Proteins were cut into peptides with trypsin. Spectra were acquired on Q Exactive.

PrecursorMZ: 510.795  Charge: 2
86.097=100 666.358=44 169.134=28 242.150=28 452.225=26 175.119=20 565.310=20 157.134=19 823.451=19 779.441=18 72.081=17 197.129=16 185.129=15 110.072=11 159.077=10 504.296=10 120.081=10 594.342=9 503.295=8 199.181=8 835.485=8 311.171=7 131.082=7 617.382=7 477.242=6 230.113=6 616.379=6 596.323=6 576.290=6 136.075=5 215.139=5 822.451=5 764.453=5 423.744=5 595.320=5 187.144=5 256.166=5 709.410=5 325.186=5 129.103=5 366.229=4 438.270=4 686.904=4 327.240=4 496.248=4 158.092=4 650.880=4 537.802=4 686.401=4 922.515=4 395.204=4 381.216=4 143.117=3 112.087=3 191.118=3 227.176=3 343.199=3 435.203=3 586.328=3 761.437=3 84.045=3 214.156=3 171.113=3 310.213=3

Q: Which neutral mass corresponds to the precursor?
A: 1019.575 Da, the result of (m/z minus 1.00728) times 2.

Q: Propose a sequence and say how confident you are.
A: AGLLTLGGYR (secure)

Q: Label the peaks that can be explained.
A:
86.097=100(Imm-L/I) 666.358=44(y6) 169.134=28(none) 242.150=28(b3) 452.225=26(y4) 175.119=20(y1) 565.310=20(y5) 157.134=19(none) 823.451=19(none) 779.441=18(y7) 72.081=17(none) 197.129=16(internal-LT-H2O) 185.129=15(none) 110.072=11(none) 159.077=10(none) 504.296=10(none) 120.081=10(none) 594.342=9(none) 503.295=8(none) 199.181=8(internal-LL-CO) 835.485=8(none) 311.171=7(none) 131.082=7(none) 617.382=7(none) 477.242=6(none) 230.113=6(none) 616.379=6(none) 596.323=6(none) 576.290=6(none) 136.075=5(Imm-Y) 215.139=5(internal-LT) 822.451=5(none) 764.453=5(none) 423.744=5(none) 595.320=5(none) 187.144=5(internal-LT-CO) 256.166=5(none) 709.410=5(none) 325.186=5(none) 129.103=5(none) 366.229=4(none) 438.270=4(b5-H2O) 686.904=4(none) 327.240=4(none) 496.248=4(none) 158.092=4(y1-NH3) 650.880=4(none) 537.802=4(none) 686.401=4(none) 922.515=4(none) 395.204=4(y3) 381.216=4(y7-H2O++) 143.117=3(internal-GL-CO) 112.087=3(Imm-R-NH3) 191.118=3(none) 227.176=3(internal-LL) 343.199=3(none) 435.203=3(y4-NH3) 586.328=3(none) 761.437=3(y7-H2O) 84.045=3(none) 214.156=3(a3) 171.113=3(internal-GL) 310.213=3(none)